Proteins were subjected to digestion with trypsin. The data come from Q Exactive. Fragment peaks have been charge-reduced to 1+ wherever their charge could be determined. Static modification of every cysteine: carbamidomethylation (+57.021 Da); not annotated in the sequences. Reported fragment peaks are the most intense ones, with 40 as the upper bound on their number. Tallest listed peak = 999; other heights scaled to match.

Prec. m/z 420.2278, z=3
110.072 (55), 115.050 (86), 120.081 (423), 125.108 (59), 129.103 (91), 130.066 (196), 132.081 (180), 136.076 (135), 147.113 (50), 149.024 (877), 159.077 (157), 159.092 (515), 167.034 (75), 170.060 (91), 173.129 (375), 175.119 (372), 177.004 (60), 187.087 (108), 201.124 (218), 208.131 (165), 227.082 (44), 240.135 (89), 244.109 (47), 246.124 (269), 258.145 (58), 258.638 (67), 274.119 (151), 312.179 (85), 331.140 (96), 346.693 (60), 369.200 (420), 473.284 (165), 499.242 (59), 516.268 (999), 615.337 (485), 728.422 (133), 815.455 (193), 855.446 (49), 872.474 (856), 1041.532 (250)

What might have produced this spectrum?
LSWGSLVFGHR
Confidence: 0.99

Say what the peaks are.
110.072 (imm H), 120.081 (imm F), 159.092 (imm W), 173.129 (a2), 175.119 (y1), 201.124 (b2), 240.135 (GSL-H2O internal), 244.109 (WG internal), 246.124 (SW-CO internal), 258.145 (GSL internal), 258.638 (y4++), 274.119 (SW internal), 312.179 (y2), 331.140 (SWG internal), 369.200 (y3), 499.242 (y4-NH3), 516.268 (y4), 615.337 (y5), 728.422 (y6), 815.455 (y7), 855.446 (y8-NH3), 872.474 (y8), 1041.532 (y9-NH3)